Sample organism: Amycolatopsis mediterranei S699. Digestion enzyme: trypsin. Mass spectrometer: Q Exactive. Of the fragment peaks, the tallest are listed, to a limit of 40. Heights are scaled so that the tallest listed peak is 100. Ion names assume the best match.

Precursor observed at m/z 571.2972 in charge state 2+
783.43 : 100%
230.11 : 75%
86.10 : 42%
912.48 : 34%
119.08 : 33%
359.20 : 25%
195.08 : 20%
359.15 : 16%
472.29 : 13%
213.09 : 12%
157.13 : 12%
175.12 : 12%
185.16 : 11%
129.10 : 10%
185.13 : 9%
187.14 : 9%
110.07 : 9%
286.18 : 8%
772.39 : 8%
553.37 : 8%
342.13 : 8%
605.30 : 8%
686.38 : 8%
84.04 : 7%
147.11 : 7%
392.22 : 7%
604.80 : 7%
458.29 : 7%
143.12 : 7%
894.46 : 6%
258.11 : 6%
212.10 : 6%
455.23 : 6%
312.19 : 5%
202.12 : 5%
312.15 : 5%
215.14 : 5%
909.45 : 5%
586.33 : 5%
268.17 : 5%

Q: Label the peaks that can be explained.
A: 84.04 (immonium E-18), 86.10 (immonium L/I), 175.12 (y1), 202.12 (a2), 212.10 (b2-18), 213.09 (b2-17), 230.11 (b2), 258.11 (int(QE)), 312.15 (int(PDV)), 342.13 (b3-17), 359.15 (b3), 359.20 (y3), 392.22 (y7^2), 472.29 (y4), 686.38 (y6), 783.43 (y7), 894.46 (y8-18), 912.48 (y8)

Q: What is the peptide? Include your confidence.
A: TQEPDVLPSR
Confidence: secure, 99%

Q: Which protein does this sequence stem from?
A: DNA gyrase subunit A (gyrA, A0A9R0NQ08), residues 159 to 168.

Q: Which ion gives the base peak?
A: The signal at m/z 783.43 is annotated y7: the last 7 residues (PDVLPSR), charge 1+.